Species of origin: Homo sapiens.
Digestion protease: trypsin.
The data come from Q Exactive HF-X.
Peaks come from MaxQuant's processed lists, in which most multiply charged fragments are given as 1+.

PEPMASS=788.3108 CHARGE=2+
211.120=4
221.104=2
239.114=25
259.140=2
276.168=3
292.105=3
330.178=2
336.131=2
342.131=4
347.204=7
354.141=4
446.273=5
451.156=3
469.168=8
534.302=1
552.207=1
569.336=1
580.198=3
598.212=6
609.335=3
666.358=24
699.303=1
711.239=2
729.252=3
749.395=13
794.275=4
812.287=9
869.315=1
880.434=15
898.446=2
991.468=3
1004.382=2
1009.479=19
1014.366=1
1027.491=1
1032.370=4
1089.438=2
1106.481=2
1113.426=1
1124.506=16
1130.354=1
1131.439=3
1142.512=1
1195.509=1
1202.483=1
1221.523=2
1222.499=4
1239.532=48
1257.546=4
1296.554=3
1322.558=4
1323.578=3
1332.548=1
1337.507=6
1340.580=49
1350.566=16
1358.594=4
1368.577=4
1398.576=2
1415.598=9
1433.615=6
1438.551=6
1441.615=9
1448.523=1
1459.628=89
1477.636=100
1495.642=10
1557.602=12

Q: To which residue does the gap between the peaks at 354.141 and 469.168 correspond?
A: The distance between the peaks is 115.027, which fits the residue mass of aspartate (D), 115.027.

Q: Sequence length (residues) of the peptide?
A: It has 13 residues.

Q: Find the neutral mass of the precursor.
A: Subtract 1.00728 from the m/z and multiply the result by 2: 1574.607 Da.

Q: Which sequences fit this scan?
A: HTDDEMT[Phospho]GYVATR
Chance of being right: 99%

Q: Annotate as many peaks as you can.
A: 211.12 (a(2)), 221.10 (b(2)-H2O), 239.11 (b(2)), 259.14 (y(2)-NH3), 276.17 (y(2)), 330.18 (y(3)-NH3), 336.13 (b(3)-H2O), 347.20 (y(3)), 354.14 (b(3)), 446.27 (y(4)), 451.16 (b(4)-H2O), 469.17 (b(4)), 580.20 (b(5)-H2O), 598.21 (b(5)), 609.34 (y(5)), 666.36 (y(6)), 711.24 (b(6)-H2O), 729.25 (b(6)), 749.40 (y(7)-H3PO4), 812.29 (b(7)-H3PO4), 869.32 (b(8)-H3PO4), 880.43 (y(8)-H3PO4), 1009.48 (y(9)-H3PO4), 1032.37 (b(9)-H3PO4), 1089.44 (y(9)-H2O), 1124.51 (y(10)-H3PO4), 1130.35 (b(9)), 1131.44 (b(10)-H3PO4), 1202.48 (b(11)-H3PO4), 1239.53 (y(11)-H3PO4), 1337.51 (y(11)), 1340.58 (y(12)-H3PO4), 1438.55 (y(12))

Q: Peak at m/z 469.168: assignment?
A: Assignment for m/z 469.168: b(4), i.e. the first 4 residues (HTDD), charge 1+.

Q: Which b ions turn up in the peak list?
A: b2, b3, b4, b5, b6 and b9.

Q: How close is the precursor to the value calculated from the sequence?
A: With a calculated m/z of 788.3109, the error comes to -0.1 ppm.